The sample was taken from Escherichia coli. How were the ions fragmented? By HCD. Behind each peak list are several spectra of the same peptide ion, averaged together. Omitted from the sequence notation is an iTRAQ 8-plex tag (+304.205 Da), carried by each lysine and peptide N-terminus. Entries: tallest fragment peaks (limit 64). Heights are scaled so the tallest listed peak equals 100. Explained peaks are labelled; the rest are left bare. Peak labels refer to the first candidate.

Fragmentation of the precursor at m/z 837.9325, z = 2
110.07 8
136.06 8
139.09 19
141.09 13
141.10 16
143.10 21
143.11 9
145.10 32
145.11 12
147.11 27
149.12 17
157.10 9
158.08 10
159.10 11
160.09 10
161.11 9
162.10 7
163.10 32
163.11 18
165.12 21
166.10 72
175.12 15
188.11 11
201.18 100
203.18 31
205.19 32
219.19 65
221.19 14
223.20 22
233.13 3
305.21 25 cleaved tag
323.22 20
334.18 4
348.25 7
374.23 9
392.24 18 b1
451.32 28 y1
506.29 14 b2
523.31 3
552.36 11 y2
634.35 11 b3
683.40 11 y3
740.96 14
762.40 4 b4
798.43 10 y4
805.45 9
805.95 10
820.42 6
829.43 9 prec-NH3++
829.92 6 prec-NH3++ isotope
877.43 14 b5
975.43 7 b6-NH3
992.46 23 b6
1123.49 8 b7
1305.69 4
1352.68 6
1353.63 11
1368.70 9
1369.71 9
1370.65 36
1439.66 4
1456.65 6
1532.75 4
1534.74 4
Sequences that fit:
  SNQQDDMTK, probability 0.99
Formula: C54[13C]14H115N19[15N]2O25S
Share of listed intensity explained: 19%
Protein's organism: Escherichia coli
Stretches of unproven order: none